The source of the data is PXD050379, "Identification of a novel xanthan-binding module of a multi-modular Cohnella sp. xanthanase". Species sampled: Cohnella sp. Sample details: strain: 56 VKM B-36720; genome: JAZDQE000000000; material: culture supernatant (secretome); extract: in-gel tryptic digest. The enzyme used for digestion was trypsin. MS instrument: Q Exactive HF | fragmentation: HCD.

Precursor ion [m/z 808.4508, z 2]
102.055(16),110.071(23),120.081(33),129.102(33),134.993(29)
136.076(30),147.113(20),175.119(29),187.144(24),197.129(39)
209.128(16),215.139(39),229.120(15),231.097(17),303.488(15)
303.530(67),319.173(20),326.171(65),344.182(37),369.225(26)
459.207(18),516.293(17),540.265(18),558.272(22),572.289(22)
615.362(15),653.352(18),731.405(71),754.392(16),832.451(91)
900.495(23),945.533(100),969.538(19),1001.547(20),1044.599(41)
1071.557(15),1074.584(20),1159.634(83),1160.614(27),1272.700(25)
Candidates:
  ITEIDVLTGEIIGSR	near certain
Theoretical neutral mass: 1614.8829 Da
Error: +2.6 ppm
Explained intensity: 62%
Bond coverage: 10 of 14
Source protein: UvrABC system protein B (uvrB, A0ABT6TU65)
Neutral mass: 1614.887 Da
Ions assigned: 175.119: y(1); 319.173: y(3); 731.405: y(7); 832.451: y(8); 945.533: y(9); 1044.599: y(10); 1159.634: y(11); 1272.700: y(12); 215.139: b(2); 344.182: b(3); 572.289: b(5); 1071.557: b(10); 197.129: b(2)-18; 326.171: b(3)-18; 653.352: b(6)-18; 187.144: a(2); 229.120: internal ID; 231.097: internal TE; 459.207: internal TEID; 102.055: immonium E